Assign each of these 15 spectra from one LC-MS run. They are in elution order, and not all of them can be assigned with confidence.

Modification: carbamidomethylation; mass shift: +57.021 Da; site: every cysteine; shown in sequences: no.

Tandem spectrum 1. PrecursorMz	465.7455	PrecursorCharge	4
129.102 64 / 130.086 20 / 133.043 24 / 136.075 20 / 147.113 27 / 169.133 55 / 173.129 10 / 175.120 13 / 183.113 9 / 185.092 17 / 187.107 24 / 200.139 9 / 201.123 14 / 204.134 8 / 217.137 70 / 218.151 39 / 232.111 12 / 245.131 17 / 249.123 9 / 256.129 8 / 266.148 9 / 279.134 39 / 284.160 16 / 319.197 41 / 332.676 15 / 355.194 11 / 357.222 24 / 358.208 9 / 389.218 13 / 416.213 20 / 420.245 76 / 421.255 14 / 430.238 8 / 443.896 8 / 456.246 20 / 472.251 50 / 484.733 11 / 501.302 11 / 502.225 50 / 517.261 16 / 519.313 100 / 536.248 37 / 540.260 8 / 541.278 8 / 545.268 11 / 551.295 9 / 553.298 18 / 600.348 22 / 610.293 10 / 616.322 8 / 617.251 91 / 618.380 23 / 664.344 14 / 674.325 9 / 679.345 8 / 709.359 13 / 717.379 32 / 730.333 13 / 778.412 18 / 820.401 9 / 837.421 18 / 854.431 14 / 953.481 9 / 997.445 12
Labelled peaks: 147.11 -> y1, 218.15 -> y2, 319.20 -> y3, 420.25 -> y4, 519.31 -> y5, 618.38 -> y6, 778.41 -> y7, 245.13 -> b2, 540.26 -> b5, 953.48 -> b9, 541.28 -> b10(2+), 129.10 -> y1-H2O, 130.09 -> y1-NH3, 200.14 -> y2-H2O, 201.12 -> y2-NH3, 501.30 -> y5-H2O, 217.14 -> a2, 133.04 -> Imm-C(cam)
First choice: IMSAHKGEVQCVVTTAK selected as M+1 - 99%
Calculated mass: 1857.9441 Da | Matched intensity: 40% | Backbone bonds with an ion: 10 of 16 | Precursor neutral mass: 1858.953 Da (M+1 peak)

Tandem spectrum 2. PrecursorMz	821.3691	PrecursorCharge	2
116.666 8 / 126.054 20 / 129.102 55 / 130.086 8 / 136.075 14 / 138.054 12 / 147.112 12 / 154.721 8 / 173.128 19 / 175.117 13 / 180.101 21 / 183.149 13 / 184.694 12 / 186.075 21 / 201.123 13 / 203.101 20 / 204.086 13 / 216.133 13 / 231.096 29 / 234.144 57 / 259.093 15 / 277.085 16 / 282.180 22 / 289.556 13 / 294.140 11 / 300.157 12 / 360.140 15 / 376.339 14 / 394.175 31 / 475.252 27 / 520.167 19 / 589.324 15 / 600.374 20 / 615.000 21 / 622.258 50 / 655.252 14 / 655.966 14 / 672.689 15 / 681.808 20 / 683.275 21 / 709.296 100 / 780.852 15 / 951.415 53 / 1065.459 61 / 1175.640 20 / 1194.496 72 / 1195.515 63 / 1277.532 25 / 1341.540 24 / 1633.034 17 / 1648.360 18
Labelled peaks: 147.11 -> y1, 234.14 -> y2, 394.18 -> y3, 622.26 -> y5, 709.30 -> y6, 951.42 -> y8, 1065.46 -> y9, 1194.50 -> y10, 1341.54 -> y11, 129.10 -> y1-H2O, 130.09 -> y1-NH3, 216.13 -> y2-H2O, 1277.53 -> y11-CH4SO, 282.18 -> b3-H2O, 173.13 -> internal-SI-CO, 201.12 -> internal-SI, 277.09 -> internal-M[+15.9949]E, 520.17 -> internal-M[+15.9949]ENE
First choice: VSIM[+15.9949]ENELSNNCSK selected as M+1 - 99%
Calculated mass: 1639.7182 Da | Matched intensity: 53% | Backbone bonds with an ion: 9 of 13 | Precursor neutral mass: 1640.724 Da (M+1 peak)

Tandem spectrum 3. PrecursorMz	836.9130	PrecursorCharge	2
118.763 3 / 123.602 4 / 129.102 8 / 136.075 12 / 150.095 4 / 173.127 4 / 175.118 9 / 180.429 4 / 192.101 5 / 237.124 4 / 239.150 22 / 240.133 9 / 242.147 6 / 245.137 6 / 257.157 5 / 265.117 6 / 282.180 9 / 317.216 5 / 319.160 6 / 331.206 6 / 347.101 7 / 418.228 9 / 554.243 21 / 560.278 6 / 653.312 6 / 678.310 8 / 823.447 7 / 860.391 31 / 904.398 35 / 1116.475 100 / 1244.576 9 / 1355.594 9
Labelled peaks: 175.12 -> y1, 331.21 -> y3, 904.40 -> y8, 1116.48 -> y10, 1244.58 -> y11, 1355.59 -> y12-NH3, 678.31 -> y12-NH3(2+), 282.18 -> b3-H2O, 242.15 -> internal-IQ
First choice: VSIQKPDGEEEEVGR selected as M+1 - 90%
Calculated mass: 1670.8111 Da | Matched intensity: 50% | Backbone bonds with an ion: 5 of 14 | Precursor neutral mass: 1671.811 Da (M+1 peak)

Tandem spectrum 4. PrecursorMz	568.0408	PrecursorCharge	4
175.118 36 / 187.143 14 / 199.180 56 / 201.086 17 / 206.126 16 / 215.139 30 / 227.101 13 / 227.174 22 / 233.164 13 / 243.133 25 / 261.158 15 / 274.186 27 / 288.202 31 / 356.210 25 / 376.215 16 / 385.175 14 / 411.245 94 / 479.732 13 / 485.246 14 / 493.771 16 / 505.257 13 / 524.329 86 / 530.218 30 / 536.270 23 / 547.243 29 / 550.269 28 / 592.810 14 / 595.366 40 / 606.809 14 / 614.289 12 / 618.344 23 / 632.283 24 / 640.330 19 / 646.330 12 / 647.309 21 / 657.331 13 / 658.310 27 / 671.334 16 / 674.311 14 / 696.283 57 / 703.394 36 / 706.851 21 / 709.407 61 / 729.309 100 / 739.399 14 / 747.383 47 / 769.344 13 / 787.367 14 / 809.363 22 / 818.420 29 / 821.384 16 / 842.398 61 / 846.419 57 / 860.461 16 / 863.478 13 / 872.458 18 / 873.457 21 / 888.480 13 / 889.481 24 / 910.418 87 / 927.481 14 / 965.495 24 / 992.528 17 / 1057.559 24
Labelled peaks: 175.12 -> y1, 274.19 -> y2, 411.25 -> y3, 206.13 -> y3(2+), 524.33 -> y4, 595.37 -> y5, 709.41 -> y6, 927.48 -> y8, 530.22 -> b4, 658.31 -> b5, 550.27 -> b9(2+), 606.81 -> b10(2+), 671.33 -> b11(2+), 706.85 -> b12(2+), 863.48 -> y8-CH4SO, 992.53 -> y9-CH4SO, 769.34 -> b6-H2O, 385.18 -> b6-H2O(2+)
First choice: DREEKEQALIEAM[+15.9949]NAIHVR selected as M+1 - 99%
Calculated mass: 2267.1328 Da | Matched intensity: 32% | Backbone bonds with an ion: 12 of 18 | Precursor neutral mass: 2268.134 Da (M+1 peak)

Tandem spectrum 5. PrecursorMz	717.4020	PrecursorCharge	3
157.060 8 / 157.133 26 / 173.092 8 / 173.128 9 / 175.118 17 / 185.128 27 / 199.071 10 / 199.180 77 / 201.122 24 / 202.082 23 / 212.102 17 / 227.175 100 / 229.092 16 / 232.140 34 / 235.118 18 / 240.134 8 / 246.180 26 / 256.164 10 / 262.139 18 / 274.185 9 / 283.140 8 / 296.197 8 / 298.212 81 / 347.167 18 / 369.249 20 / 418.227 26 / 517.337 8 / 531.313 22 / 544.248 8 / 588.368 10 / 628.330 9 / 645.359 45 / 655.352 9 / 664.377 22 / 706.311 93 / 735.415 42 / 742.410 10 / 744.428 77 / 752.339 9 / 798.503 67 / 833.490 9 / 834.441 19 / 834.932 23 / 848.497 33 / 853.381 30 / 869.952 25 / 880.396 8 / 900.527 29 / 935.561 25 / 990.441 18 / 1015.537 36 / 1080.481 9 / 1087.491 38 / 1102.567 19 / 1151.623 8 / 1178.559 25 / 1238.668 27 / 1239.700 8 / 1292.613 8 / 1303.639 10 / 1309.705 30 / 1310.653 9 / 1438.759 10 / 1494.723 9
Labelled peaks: 246.18 -> y2, 517.34 -> y5, 588.37 -> y6, 798.50 -> y8, 935.56 -> y9, 1151.62 -> y11, 1238.67 -> y12, 1309.71 -> y13, 655.35 -> y13(2+), 1438.76 -> y14, 834.44 -> y17(2+), 869.95 -> y18(2+), 227.18 -> b2, 298.21 -> b3, 199.18 -> a2, 256.16 -> internal-AIA, 369.25 -> internal-LAIA
First choice: LLAIAGTAEASSEHPIASAIVK selected as M+1 - 99%
Calculated mass: 2148.1790 Da | Matched intensity: 36% | Backbone bonds with an ion: 13 of 21 | Precursor neutral mass: 2149.184 Da (M+1 peak)

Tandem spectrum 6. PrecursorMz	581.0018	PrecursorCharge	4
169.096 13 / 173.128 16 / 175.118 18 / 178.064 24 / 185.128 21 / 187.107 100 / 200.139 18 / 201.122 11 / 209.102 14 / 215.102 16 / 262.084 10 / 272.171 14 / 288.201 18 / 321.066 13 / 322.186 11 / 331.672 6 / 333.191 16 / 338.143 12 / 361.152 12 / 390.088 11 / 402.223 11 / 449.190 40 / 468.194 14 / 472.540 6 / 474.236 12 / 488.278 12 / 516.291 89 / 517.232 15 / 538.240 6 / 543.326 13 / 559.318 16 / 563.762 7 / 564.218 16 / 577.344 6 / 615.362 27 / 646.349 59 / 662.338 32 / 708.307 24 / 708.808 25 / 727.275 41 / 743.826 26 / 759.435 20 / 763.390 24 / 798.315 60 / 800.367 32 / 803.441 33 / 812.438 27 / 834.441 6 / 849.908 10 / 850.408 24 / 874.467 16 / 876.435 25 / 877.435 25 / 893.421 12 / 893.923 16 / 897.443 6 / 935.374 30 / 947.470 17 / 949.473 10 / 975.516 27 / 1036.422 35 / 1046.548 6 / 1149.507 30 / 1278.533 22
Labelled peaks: 175.12 -> y1, 449.19 -> y3, 564.22 -> y4, 727.28 -> y5, 798.32 -> y6, 935.37 -> y7, 468.19 -> y7(2+), 1036.42 -> y8, 1149.51 -> y9, 708.31 -> y11(2+), 472.54 -> y11(3+), 743.83 -> y12(2+), 800.37 -> y13(2+), 849.91 -> y14(2+), 893.42 -> y15(2+), 215.10 -> b2, 187.11 -> a2, 322.19 -> internal-LAH, 338.14 -> internal-AHE, 708.81 -> y11(2+) isotope, 850.41 -> y14(2+) isotope, 893.92 -> y15(2+) isotope
First choice: DVCCSVLAHELTHAYDNCR selected as M+1 - 99%
Calculated mass: 2318.9831 Da | Matched intensity: 43% | Backbone bonds with an ion: 14 of 18 | Precursor neutral mass: 2319.978 Da (M+1 peak)

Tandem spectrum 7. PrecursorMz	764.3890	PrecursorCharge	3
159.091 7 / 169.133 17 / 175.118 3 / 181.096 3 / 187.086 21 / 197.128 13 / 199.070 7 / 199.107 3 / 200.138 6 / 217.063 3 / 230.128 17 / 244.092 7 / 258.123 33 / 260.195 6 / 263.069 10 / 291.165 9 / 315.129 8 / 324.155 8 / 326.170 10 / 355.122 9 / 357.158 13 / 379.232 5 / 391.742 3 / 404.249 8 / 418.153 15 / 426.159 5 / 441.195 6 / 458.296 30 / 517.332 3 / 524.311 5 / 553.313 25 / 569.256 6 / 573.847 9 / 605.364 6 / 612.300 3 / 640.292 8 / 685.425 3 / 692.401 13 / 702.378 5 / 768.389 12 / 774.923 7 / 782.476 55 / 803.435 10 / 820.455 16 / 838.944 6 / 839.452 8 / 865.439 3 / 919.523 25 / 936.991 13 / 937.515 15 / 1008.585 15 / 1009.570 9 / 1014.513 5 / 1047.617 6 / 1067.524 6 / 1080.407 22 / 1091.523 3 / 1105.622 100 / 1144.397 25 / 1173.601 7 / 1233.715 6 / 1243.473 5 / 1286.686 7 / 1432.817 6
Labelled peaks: 291.17 -> y3, 404.25 -> y4, 517.33 -> y5, 685.43 -> y7, 782.48 -> y8, 391.74 -> y8(2+), 1105.62 -> y11, 553.31 -> y11(2+), 1233.72 -> y12, 1432.82 -> y15, 838.94 -> y17(2+), 258.12 -> b2, 418.15 -> b3, 230.13 -> a2, 169.13 -> internal-PV-CO, 197.13 -> internal-PV, 200.14 -> internal-AK, 244.09 -> internal-N[+0.9840]GA, 315.13 -> internal-N[+0.9840]GAA, 324.16 -> internal-PPE, 326.17 -> internal-PVE, 357.16 -> internal-CPV, 379.23 -> internal-PPAL, 441.20 -> internal-PVEN[+0.9840], 569.26 -> internal-PVEN[+0.9840]GA, 159.09 -> Imm-W, 839.45 -> y17(2+) isotope
First choice: AWCPVEN[+0.9840]GAAKPPEPPALLGSK selected as M+1 - 90%
Calculated mass: 2289.1464 Da | Matched intensity: 52% | Backbone bonds with an ion: 11 of 21 | Precursor neutral mass: 2290.145 Da (M+1 peak)

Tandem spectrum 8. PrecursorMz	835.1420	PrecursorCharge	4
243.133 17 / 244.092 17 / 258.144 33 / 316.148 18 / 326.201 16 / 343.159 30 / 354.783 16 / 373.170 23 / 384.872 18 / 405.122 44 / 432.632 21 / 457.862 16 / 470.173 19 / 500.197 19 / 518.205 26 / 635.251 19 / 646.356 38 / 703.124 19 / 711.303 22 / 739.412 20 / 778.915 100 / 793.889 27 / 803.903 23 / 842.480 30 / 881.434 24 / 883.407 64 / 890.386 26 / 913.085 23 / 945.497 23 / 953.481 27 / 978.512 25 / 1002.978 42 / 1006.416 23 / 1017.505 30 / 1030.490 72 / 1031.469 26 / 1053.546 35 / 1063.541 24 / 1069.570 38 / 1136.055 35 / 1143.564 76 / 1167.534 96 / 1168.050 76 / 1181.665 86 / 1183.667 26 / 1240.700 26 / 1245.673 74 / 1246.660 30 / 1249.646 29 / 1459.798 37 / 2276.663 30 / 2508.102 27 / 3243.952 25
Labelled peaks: 978.51 -> y8, 1245.67 -> y11, 1002.98 -> y17(2+), 1167.53 -> y20(2+), 405.12 -> b4, 518.21 -> b5, 1181.67 -> y11-CH4SO, 500.20 -> b5-H2O
First choice: SDSDLLDSGIDDVDEEEEKPGIFNRPM[+15.9949]LGK selected as M+1 - 55%
Precursor neutral mass: 3336.539 Da (M+1 peak)

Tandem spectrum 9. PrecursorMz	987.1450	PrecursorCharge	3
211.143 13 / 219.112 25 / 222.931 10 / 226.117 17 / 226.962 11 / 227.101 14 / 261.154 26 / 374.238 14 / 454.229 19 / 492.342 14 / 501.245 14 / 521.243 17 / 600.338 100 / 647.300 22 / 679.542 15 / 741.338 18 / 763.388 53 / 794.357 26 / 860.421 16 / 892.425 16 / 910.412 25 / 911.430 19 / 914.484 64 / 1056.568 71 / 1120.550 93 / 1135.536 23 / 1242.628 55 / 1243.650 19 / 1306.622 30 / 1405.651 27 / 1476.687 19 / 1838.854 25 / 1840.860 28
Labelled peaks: 261.15 -> y2, 374.24 -> y3, 600.34 -> y5, 763.39 -> y6, 1120.55 -> y9, 1306.62 -> y11, 219.11 -> b2, 647.30 -> b6, 1838.85 -> b17, 892.43 -> y7-H2O, 1056.57 -> y9-CH4SO, 1242.63 -> y11-CH4SO, 911.43 -> b17-NH3(2+), 211.14 -> internal-PI, 226.12 -> internal-PQ, 227.10 -> internal-EP, 454.23 -> internal-PEIN, 521.24 -> internal-PIM[+15.9949]Y
First choice: FAEGLEPQHCALSLVGEPIM[+15.9949]YPEINK selected as M+1 - 50%; else FAEGLEPQ[+0.9840]HCALSLVGEPIM[+15.9949]YPEINK - 35%
Precursor neutral mass: 2958.413 Da (M+1 peak)

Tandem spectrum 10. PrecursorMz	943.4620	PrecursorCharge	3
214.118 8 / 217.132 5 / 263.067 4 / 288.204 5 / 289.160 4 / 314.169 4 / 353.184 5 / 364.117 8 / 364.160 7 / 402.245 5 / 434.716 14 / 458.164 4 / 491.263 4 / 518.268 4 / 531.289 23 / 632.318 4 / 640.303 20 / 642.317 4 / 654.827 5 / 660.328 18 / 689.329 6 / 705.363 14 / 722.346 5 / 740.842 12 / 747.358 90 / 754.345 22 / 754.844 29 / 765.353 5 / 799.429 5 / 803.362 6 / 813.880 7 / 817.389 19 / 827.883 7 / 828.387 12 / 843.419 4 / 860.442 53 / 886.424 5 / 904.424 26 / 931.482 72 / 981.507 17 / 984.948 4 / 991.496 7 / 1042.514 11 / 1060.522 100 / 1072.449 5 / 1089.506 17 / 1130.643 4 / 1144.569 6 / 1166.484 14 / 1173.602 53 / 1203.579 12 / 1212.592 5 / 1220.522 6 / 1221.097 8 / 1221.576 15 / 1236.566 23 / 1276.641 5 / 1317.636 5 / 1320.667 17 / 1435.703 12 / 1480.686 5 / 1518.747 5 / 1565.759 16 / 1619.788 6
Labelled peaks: 289.16 -> y2, 402.25 -> y3, 531.29 -> y4, 660.33 -> y5, 747.36 -> y6, 860.44 -> y7, 931.48 -> y8, 1060.52 -> y9, 1173.60 -> y10, 1320.67 -> y11, 1435.70 -> y12, 214.12 -> b2, 705.36 -> b6, 353.18 -> b6(2+), 434.72 -> b7(2+), 981.51 -> b8, 491.26 -> b8(2+), 1144.57 -> b9, 754.35 -> b12(2+), 827.88 -> b13(2+), 642.32 -> y5-H2O, 843.42 -> y7-NH3, 1042.51 -> y9-H2O, 1619.79 -> y14-CH4SO, 263.07 -> internal-M[+15.9949]D, 314.17 -> internal-LEA, 364.12 -> internal-TM[+15.9949]D, 364.16 -> internal-PEH, 640.30 -> internal-PEHYL, 803.36 -> internal-PEHYLY, 754.84 -> b12(2+) isotope, 828.39 -> b13(2+) isotope
First choice: NVKPEHYLYTM[+15.9949]DFLEAISEELNR selected as M+1 - 99%
Calculated mass: 2826.3534 Da | Matched intensity: 71% | Backbone bonds with an ion: 16 of 22 | Precursor neutral mass: 2827.364 Da (M+1 peak)

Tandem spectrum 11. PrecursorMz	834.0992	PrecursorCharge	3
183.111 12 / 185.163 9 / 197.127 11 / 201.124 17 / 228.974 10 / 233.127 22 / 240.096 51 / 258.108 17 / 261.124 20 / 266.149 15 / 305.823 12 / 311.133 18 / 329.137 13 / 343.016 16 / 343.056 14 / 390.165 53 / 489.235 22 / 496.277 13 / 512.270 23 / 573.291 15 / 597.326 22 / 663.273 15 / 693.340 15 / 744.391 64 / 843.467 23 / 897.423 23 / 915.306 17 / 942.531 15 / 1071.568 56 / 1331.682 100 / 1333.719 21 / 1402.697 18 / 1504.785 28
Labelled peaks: 496.28 -> y4, 597.33 -> y5, 744.39 -> y6, 843.47 -> y7, 942.53 -> y8, 1071.57 -> y9, 1331.68 -> y11, 1402.70 -> y12, 258.11 -> b2, 897.42 -> b9, 693.34 -> y12-NH3(2+), 240.10 -> b2-H2O, 311.13 -> b3-H2O, 183.11 -> internal-SL-H2O, 197.13 -> internal-PV, 201.12 -> internal-SL, 233.13 -> internal-PY-CO, 261.12 -> internal-PY, 390.17 -> internal-PYE, 489.24 -> internal-PYEV, 512.27 -> internal-PVSLD
First choice: EQAPVSLDGVTAPYEVVFTYSVK selected as M+1 - 90%
Calculated mass: 2498.2581 Da | Matched intensity: 77% | Backbone bonds with an ion: 10 of 22 | Precursor neutral mass: 2499.276 Da (M+1 peak)

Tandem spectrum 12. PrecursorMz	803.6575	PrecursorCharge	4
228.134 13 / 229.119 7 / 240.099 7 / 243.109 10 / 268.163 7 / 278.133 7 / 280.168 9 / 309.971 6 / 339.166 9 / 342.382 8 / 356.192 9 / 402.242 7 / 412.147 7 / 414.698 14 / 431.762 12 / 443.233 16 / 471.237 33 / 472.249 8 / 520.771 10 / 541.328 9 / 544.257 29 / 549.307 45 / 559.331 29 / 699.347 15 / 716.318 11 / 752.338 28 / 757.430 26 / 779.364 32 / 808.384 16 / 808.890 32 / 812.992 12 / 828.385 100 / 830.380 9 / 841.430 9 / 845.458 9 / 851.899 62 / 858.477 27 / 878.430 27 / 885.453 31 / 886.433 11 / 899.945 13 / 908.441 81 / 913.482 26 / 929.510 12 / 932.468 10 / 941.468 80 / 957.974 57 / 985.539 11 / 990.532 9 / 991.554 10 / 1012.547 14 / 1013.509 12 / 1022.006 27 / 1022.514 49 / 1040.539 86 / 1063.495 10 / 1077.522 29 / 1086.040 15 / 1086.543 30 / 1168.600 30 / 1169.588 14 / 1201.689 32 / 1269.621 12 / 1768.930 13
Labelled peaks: 559.33 -> y4, 280.17 -> y4(2+), 885.45 -> y7, 443.23 -> y7(2+), 544.26 -> y9(2+), 716.32 -> y12(2+), 808.38 -> y14(2+), 851.90 -> y15(2+), 908.44 -> y16(2+), 957.97 -> y17(2+), 1022.01 -> y18(2+), 1086.04 -> y19(2+), 699.35 -> b6, 828.39 -> b7, 414.70 -> b7(2+), 941.47 -> b8, 471.24 -> b8(2+), 1040.54 -> b9, 520.77 -> b9(2+), 1168.60 -> b10, 541.33 -> y4-H2O, 899.95 -> y16-NH3(2+), 1013.51 -> y18-NH3(2+), 1077.52 -> y19-NH3(2+), 1022.51 -> b9-H2O, 1012.55 -> a9, 228.13 -> internal-VQ, 229.12 -> internal-DL, 356.19 -> internal-VQQ, 808.89 -> y14(2+) isotope, 1086.54 -> y19(2+) isotope
First choice: RPTDTQELVQQVLSLATQDSDNPDLRDR selected as M+1 - 90%
Calculated mass: 3209.5913 Da | Matched intensity: 67% | Backbone bonds with an ion: 13 of 27 | Precursor neutral mass: 3210.601 Da (M+1 peak)

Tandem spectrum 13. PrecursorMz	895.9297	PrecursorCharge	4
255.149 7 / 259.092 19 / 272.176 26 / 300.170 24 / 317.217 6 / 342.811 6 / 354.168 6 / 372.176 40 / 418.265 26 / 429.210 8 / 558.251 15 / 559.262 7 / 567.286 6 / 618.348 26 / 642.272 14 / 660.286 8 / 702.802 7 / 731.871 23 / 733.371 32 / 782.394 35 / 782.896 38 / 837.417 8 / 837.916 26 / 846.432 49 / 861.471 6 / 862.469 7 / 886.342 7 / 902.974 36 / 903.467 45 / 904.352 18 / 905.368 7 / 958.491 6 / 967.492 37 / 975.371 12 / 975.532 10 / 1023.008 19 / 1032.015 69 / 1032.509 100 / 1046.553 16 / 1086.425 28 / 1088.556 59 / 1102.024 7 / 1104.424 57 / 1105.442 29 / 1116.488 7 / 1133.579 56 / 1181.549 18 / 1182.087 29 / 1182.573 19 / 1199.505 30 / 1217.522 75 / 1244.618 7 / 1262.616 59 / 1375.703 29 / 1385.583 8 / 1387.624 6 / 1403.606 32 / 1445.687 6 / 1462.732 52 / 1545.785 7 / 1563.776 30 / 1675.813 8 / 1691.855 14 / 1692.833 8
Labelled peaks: 317.22 -> y3, 418.27 -> y4, 618.35 -> y6, 733.37 -> y7, 861.47 -> y8, 1046.55 -> y10, 1133.58 -> y11, 567.29 -> y11(2+), 1262.62 -> y12, 1375.70 -> y13, 1462.73 -> y14, 731.87 -> y14(2+), 1563.78 -> y15, 782.39 -> y15(2+), 1691.86 -> y16, 846.43 -> y16(2+), 902.97 -> y17(2+), 967.49 -> y18(2+), 1032.02 -> y19(2+), 1088.56 -> y20(2+), 660.29 -> b6, 904.35 -> b8, 975.37 -> b9, 1104.42 -> b10, 1217.52 -> b11, 1403.61 -> b12, 958.49 -> y9-NH3, 1244.62 -> y12-H2O, 1445.69 -> y14-NH3, 1545.79 -> y15-H2O, 837.42 -> y16-H2O(2+), 837.92 -> y16-NH3(2+), 1023.01 -> y19-H2O(2+), 642.27 -> b6-H2O, 886.34 -> b8-H2O, 1086.43 -> b10-H2O, 1199.51 -> b11-H2O, 1385.58 -> b12-H2O, 259.09 -> internal-EE, 272.18 -> internal-LW-CO, 300.17 -> internal-LW, 354.17 -> internal-IEE-H2O, 372.18 -> internal-IEE, 429.21 -> internal-ELW, 558.25 -> internal-WIEE, 782.90 -> y15(2+) isotope, 862.47 -> y8 isotope, 1032.51 -> y19(2+) isotope
First choice: EKETGDEDAELWIEEIQTSIESANKDAETGLK selected as M+2 - 99%
Calculated mass: 3577.6795 Da | Matched intensity: 86% | Backbone bonds with an ion: 21 of 31 | Precursor neutral mass: 3579.690 Da (M+2 peak)

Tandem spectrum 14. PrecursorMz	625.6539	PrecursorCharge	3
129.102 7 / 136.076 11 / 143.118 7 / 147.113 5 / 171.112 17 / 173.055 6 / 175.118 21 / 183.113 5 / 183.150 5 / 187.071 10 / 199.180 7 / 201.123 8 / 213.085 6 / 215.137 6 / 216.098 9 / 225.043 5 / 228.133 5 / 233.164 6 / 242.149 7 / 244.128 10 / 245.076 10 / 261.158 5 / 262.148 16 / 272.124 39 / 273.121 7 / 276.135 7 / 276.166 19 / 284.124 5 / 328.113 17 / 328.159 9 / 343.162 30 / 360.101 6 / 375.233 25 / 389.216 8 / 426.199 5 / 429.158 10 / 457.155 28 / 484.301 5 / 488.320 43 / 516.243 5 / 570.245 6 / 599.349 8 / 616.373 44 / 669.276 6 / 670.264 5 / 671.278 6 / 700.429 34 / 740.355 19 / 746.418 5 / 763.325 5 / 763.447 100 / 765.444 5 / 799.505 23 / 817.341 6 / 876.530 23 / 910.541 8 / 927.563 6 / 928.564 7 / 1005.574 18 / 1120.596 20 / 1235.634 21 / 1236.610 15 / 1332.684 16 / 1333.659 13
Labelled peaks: none made
First choice: not identified
Precursor neutral mass: 1873.940 Da

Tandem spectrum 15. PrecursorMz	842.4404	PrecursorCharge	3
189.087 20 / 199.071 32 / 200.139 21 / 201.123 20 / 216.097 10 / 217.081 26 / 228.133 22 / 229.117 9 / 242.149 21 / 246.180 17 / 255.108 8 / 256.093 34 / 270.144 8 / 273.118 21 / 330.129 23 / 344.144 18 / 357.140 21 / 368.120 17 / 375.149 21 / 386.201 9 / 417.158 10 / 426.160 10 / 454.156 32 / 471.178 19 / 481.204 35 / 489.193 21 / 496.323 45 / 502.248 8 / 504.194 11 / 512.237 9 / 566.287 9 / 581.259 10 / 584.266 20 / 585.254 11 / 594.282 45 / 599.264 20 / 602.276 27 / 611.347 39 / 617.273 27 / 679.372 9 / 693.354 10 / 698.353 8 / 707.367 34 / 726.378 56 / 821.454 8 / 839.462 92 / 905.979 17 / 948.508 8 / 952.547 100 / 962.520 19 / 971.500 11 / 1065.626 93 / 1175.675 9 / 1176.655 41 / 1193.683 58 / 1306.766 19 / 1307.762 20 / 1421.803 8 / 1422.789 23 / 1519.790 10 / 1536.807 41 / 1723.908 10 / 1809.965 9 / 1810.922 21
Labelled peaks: 246.18 -> y2, 496.32 -> y4, 611.35 -> y5, 726.38 -> y6, 839.46 -> y7, 952.55 -> y8, 1065.63 -> y9, 1193.68 -> y10, 1306.77 -> y11, 1421.80 -> y12, 1536.81 -> y13, 1809.97 -> y16, 217.08 -> b2, 375.15 -> b4, 489.19 -> b5, 602.28 -> b6, 821.45 -> y7-H2O, 1175.68 -> y10-H2O, 1176.66 -> y10-NH3, 1519.79 -> y13-NH3, 199.07 -> b2-H2O, 256.09 -> b3-H2O, 357.14 -> b4-H2O, 471.18 -> b5-H2O, 584.27 -> b6-H2O, 585.25 -> b6-NH3, 189.09 -> a2, 200.14 -> internal-NI-CO, 201.12 -> internal-LS, 216.10 -> internal-TN, 228.13 -> internal-NI, 229.12 -> internal-DI, 242.15 -> internal-IQ, 255.11 -> internal-GTN-H2O, 273.12 -> internal-GTN, 330.13 -> internal-VDD, 344.14 -> internal-DDI, 368.12 -> internal-DDH, 386.20 -> internal-GTNI, 417.16 -> internal-SVDD, 481.20 -> internal-LDDH, 1307.76 -> y11 isotope
First choice: DTGTNILSSVDDIQLLLDDHIVK selected as M+1 - 98%
Calculated mass: 2523.3068 Da | Matched intensity: 76% | Backbone bonds with an ion: 16 of 22 | Precursor neutral mass: 2524.299 Da (M+1 peak)

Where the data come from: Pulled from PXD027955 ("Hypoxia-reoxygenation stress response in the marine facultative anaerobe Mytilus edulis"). The analysed material came from Mytilus edulis. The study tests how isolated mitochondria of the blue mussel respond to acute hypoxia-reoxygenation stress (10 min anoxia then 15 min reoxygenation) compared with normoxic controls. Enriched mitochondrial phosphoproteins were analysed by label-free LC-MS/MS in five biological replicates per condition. Recorded for this sample: material: digestive gland mitochondria; extract: phosphoprotein enrichment; treatment: hypoxia-reoxygenation (10 min anoxia, 15 min reoxygenation). Protease: trypsin. Acquired on Q Exactive.